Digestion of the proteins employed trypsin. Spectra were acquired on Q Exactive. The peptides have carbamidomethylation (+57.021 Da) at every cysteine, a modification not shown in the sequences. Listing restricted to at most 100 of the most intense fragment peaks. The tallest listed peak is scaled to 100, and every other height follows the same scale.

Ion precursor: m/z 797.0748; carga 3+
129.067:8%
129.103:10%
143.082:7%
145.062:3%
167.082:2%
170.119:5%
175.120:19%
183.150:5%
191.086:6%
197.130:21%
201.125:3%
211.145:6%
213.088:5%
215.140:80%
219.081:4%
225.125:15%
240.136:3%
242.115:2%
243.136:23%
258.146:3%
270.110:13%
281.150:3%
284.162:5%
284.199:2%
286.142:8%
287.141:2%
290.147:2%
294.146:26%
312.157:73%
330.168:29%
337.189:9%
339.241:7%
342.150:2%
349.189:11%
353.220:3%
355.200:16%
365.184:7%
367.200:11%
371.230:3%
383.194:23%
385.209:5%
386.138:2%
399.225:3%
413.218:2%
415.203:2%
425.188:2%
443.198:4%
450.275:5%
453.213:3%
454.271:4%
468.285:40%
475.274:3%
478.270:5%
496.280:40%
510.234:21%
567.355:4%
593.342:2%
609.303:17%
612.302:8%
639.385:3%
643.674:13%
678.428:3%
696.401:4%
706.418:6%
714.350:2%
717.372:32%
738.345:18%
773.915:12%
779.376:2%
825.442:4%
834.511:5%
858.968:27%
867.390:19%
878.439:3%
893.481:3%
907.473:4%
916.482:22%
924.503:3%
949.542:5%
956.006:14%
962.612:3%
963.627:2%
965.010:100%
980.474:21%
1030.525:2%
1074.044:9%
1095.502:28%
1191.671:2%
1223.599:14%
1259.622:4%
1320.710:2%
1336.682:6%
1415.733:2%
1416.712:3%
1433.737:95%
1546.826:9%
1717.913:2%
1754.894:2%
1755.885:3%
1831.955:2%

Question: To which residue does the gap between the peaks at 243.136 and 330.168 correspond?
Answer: Measured gap 87.032 versus residue mass 87.032: a match to serine (S).

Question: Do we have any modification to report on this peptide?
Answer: Yes, deamidation on N6.

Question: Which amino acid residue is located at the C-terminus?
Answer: Arginine (R)

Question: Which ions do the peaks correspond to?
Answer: y1 (175.12); LP-CO internal (183.15); SM-CO internal (191.09); IS internal (201.13); LP internal (211.15); PN[+0.9840] internal (213.09); a2 (215.14); SM internal (219.08); b2-H2O (225.13); b2 (243.14); PN[+0.9840]G internal (270.11); GLL internal (284.20); N[+0.9840]GL internal (286.14); y2 (290.15); b3-H2O (312.16); b3 (330.17); PLK internal (339.24); PN[+0.9840]GL internal (383.19); N[+0.9840]GLL internal (399.23); b4-H2O (443.20); y3 (453.21); PLKD internal (454.27); PN[+0.9840]GLL internal (496.28); y4 (510.23); PLKDI internal (567.36); y5 (609.30); y10²⁺ (612.30); PLKDIE internal (696.40); y12²⁺ (717.37); y6 (738.35); y13²⁺ (773.92); y15²⁺ (858.97); y7 (867.39); y16-H2O²⁺ (907.47); y16²⁺ (916.48); y17-H2O²⁺ (956.01); y17²⁺ (965.01); y8 (980.47); y18²⁺ (1030.53); y19²⁺ (1074.04); y9 (1095.50); y10 (1223.60); y11 (1336.68); y12-H2O (1415.73); y12-NH3 (1416.71); y12 (1433.74); y13 (1546.83); y16 (1831.96)

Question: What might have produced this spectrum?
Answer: EISMPN[+0.9840]GLLPLKDIEEVGYDR
P(correct): 0.99

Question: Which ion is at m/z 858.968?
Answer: m/z 858.968 is assigned as y15²⁺, that is, the last 15 residues (GLLPLKDIEEVGYDR), charge 2+.

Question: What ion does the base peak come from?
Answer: Ion: y17²⁺. m/z: 965.010. Corresponds to the last 17 residues (PNGLLPLKDIEEVGYDR), charge 2+.

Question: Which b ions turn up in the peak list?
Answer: b2 and b3.